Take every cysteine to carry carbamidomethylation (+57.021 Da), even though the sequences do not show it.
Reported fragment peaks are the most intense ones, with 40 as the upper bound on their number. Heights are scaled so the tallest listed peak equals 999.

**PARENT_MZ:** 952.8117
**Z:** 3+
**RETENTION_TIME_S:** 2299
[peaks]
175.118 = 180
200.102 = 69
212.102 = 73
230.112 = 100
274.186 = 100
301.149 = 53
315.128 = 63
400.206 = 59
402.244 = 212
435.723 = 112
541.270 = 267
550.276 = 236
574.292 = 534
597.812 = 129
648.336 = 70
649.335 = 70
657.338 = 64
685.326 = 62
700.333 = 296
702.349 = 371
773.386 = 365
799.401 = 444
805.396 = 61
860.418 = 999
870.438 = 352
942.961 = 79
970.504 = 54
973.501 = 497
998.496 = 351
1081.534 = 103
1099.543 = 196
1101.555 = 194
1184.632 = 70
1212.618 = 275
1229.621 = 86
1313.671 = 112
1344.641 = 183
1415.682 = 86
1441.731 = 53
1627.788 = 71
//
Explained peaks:
  175.118 y1
  200.102 int(AQ)
  212.102 int(QT-H2O)
  230.112 int(QT)
  274.186 y2
  301.149 int(AQT)
  315.128 int(QAD)
  400.206 b8++
  402.244 y3
  435.723 b9++
  541.270 b11-H2O++
  550.276 b11++
  574.292 y5
  597.812 b12-H2O++
  648.336 b13-H2O++
  657.338 b13++
  685.326 y6-NH3
  700.333 b7
  702.349 y6
  773.386 y7
  799.401 b8
  805.396 b16-H2O++
  860.418 y8
  870.438 b9
  970.504 a10
  973.501 y9
  998.496 b10
  1081.534 b11-H2O
  1099.543 b11
  1101.555 y10
  1184.632 a12
  1212.618 b12
  1229.621 y11
  1313.671 b13
  1344.641 y12
  1415.682 y13
  1441.731 b14
  1627.788 b16
Top hit: RAQASGEVAQTLTQADQQLSAQGDQVR
Conf.: very strong
Modified residues: none
Error: +0.4 ppm
Matched intensity: 98%
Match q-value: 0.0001
Protein match: ATP synthase subunit b (atpF, A0R204)
Protein positions: 115-141
Taxon: Mycolicibacterium smegmatis
Precursor neutral mass: 2855.413 Da
Residues whose order the peaks leave open: R1-E7, G23-D24

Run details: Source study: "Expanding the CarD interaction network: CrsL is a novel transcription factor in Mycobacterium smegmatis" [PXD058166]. Sample source (organism): Mycolicibacterium smegmatis. Recorded for this sample: material: cells; genotype: ApeB-FLAG; treatment: anhydrotetracycline induction; dose: 10 ng/mL anhydrotetracycline; time: stationary phase (24 h); medium: Middlebrook 7H9 with 0.2% glycerol and 0.05% Tween 80; extract: anti-FLAG immunoprecipitation eluate. Proteolytic enzyme: trypsin. Which instrument and fragmentation? Orbitrap Fusion Lumos and HCD.